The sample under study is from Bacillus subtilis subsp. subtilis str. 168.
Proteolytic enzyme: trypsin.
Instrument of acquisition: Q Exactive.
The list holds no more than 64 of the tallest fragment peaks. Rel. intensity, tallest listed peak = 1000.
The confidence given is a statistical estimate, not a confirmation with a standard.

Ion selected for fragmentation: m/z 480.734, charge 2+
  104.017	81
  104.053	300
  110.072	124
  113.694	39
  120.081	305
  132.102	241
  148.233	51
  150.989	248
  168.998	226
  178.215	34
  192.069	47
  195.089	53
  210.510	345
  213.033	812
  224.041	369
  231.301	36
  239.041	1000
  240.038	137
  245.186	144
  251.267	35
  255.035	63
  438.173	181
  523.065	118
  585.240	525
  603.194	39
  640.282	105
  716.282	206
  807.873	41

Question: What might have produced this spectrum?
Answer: HGENFMIL, probability 0.99

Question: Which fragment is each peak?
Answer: 104.05 imm M | 110.07 imm H | 120.08 imm F | 132.10 y1 | 195.09 b2 | 245.19 y2 | 438.17 b4 | 585.24 b5 | 716.28 b6

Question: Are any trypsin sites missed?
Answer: No, none.